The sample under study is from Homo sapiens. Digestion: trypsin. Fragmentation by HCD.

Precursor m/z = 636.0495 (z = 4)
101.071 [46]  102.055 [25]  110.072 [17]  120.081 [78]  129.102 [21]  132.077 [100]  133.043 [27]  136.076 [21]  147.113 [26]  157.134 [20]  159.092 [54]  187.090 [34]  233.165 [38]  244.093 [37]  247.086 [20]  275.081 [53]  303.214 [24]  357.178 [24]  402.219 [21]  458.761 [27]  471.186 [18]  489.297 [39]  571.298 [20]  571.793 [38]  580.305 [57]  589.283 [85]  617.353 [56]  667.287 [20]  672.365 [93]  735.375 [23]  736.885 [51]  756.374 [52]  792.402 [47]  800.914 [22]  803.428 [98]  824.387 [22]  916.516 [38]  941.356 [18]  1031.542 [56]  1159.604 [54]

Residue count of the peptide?
It contains 19 residues.

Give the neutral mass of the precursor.
From (m/z − 1.00728) × 4 we get 2540.169 Da.

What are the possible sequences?
  NC(+57.02)FRM(+15.99)TDQEAIQDLWQWRK 99%

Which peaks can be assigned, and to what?
mz,ion
101.071,immonium Q
102.055,immonium E
120.081,immonium F
129.102,y1-H2O
133.043,immonium C(cam)
147.113,y1
159.092,immonium W
244.093,DQ internal
247.086,a2
275.081,b2
303.214,y2
357.178,IQD internal
402.219,y5²⁺
458.761,y6²⁺
471.186,b7²⁺
489.297,y3
571.298,y8-H2O²⁺
571.793,y8-NH3²⁺
580.305,y8²⁺
617.353,y4
672.365,y10²⁺
736.885,y11²⁺
756.374,y17³⁺
792.402,y12-NH3²⁺
800.914,y12²⁺
803.428,y5
916.516,y6
941.356,b7
1031.542,y7
1159.604,y8

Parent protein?
Nucleophosmin (NPM1, P06748), residues 274 to 292.